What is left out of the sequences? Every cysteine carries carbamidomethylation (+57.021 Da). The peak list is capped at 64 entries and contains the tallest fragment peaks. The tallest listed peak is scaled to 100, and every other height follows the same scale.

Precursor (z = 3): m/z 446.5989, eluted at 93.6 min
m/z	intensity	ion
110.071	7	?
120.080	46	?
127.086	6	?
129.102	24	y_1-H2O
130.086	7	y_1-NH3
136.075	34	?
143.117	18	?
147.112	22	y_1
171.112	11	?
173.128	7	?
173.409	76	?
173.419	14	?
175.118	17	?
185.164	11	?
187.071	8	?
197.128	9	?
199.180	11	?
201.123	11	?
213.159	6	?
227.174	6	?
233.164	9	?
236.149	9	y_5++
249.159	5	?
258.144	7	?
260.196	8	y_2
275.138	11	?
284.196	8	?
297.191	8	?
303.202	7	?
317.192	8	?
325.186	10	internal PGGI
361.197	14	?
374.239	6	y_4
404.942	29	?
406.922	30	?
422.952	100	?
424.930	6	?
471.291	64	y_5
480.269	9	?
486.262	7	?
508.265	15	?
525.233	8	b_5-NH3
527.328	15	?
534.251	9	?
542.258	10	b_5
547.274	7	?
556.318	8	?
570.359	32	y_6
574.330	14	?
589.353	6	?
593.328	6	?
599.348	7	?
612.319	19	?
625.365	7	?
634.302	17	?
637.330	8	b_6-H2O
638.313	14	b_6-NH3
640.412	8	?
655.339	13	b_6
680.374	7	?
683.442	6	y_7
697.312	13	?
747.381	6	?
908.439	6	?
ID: QIGENLIVPGGIK
Confidence: firm
Modifications: none
Theoretical neutral mass: 1336.7715 Da
Intensity explained: 25%
Bond coverage: 7 of 12
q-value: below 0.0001
Measured neutral mass: 1336.775 Da
Order not fixed by the main ion series: Q1-N5

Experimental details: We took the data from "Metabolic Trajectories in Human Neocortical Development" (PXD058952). Organism of origin: Homo sapiens. Proteolysis was carried out with trypsin. Acquired on Orbitrap Fusion with HCD.